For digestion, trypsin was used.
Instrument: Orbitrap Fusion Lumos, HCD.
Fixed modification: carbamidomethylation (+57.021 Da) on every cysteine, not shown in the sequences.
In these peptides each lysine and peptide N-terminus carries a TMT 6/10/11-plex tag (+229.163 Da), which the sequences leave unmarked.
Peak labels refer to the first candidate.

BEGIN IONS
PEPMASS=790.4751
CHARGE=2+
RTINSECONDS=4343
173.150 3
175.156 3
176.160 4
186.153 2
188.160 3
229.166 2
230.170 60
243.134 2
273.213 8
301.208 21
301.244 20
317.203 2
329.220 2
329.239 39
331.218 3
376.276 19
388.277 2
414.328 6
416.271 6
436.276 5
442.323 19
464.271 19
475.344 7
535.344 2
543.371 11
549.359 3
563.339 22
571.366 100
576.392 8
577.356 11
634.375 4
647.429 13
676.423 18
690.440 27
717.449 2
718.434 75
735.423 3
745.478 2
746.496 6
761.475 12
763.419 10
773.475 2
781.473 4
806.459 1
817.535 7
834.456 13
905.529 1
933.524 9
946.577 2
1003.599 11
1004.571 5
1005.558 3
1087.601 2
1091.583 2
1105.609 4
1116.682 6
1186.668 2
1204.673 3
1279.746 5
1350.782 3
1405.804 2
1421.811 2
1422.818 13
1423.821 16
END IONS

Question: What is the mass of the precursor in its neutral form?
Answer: 1578.936 Da = 2 × (m/z − 1.00728).

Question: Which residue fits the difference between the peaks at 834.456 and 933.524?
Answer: The gap equals 99.068 and corresponds to valine (V), which has a residue mass of 99.068.

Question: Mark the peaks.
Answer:
- y1 +K, 376.28
- y2 +V, 475.34
- y3 +T, 576.39
- y4 +A, 647.43
- y5 +V, 746.50
- y6 +A, 817.54
- y7 +E, 946.58
- y8 +G, 1003.60
- y9 +L, 1116.68
- y10 +Y, 1279.75
- b1 +A, 301.21
- b2 +Y, 464.27
- b3 +L, 577.36
- b4 +G, 634.38
- b5 +E, 763.42
- b6 +A, 834.46
- b7 +V, 933.52
- b8 +A, 1004.57
- b9 +T, 1105.61
- b10 +V, 1204.67
- b9-H2O, 1087.60
- b10-H2O, 1186.67
- a1, 273.21
- a2, 436.28
- a3, 549.36
- a5, 735.42
- a6, 806.46
- a7, 905.53
- precursor-H2O++, 781.47
- whole tag, 230.17
- b8 isotope, 1005.56

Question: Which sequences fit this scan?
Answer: AYLGEAVATVK
Posterior probability: 99%